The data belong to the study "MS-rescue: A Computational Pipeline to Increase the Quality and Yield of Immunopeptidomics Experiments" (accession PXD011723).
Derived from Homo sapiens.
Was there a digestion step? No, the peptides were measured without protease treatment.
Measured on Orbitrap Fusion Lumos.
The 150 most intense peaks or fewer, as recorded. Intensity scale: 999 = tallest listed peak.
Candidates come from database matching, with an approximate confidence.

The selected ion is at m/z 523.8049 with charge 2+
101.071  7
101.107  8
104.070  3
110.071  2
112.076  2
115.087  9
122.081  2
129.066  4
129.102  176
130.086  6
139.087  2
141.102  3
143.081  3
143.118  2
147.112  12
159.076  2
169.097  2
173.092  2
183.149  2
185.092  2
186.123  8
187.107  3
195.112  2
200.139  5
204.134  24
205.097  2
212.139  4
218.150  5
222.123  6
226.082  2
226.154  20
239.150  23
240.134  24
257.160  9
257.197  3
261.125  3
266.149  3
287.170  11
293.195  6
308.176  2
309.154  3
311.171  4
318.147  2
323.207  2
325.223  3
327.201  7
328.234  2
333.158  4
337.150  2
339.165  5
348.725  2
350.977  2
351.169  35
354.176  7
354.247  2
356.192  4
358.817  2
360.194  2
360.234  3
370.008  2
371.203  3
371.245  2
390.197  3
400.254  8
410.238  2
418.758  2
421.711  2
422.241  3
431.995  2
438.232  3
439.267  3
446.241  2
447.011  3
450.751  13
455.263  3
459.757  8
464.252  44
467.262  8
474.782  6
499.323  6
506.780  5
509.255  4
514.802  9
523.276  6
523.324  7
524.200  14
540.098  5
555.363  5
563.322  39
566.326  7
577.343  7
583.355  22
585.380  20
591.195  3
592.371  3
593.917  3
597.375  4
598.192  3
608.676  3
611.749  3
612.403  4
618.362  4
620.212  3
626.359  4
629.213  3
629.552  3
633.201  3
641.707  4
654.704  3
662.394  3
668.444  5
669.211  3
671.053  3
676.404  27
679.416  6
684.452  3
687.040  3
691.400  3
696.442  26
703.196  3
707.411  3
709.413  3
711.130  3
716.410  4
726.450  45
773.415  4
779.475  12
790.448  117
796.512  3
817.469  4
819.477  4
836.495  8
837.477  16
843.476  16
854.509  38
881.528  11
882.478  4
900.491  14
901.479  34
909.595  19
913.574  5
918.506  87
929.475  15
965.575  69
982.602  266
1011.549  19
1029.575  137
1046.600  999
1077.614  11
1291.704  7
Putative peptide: KQNLVIM[Oxidation]GK - 0.99
Mods: oxidation on M7 | Chemical formula: C45H83N13O13S | Calculated monoisotopic mass: 1045.5954 Da | Observed mass: 1045.595 Da
Explained peaks: {"101.071": "imm Q", "101.107": "a1", "129.102": "y1-H2O", "130.086": "y1-NH3", "147.112": "y1", "186.123": "y2-H2O", "187.107": "y2-NH3", "204.134": "y2", "239.150": "b2-H2O", "240.134": "b2-NH3", "257.160": "b2", "287.170": "y3-CH4SO", "318.147": "internal-IM[Oxidation]G", "327.201": "internal-NLV", "333.158": "y3-H2O", "348.725": "b6++", "351.169": "y3", "354.176": "b3-NH3", "356.192": "internal-QNL", "360.194": "internal-VIM[Oxidation]", "371.203": "b3", "400.254": "y4-CH4SO", "422.241": "b7++", "446.241": "y4-H2O", "450.751": "b8++", "455.263": "internal-QNLV", "459.757": "y8++", "464.252": "y4", "467.262": "b4-NH3", "499.323": "y5-CH4SO", "514.802": "parent-H2O++", "555.363": "a5", "563.322": "y5", "566.326": "b5-NH3", "583.355": "b5", "612.403": "y6-CH4SO", "668.444": "a6", "676.404": "y6", "679.416": "b6-NH3", "696.442": "b6", "726.450": "y7-CH4SO", "773.415": "y7-NH3", "779.475": "b7-CH4SO", "790.448": "y7", "836.495": "b8-CH4SO", "843.476": "b7", "854.509": "y8-CH4SO", "882.478": "b8-H2O", "900.491": "b8", "901.479": "y8-NH3", "918.506": "y8", "1046.600": "parent"}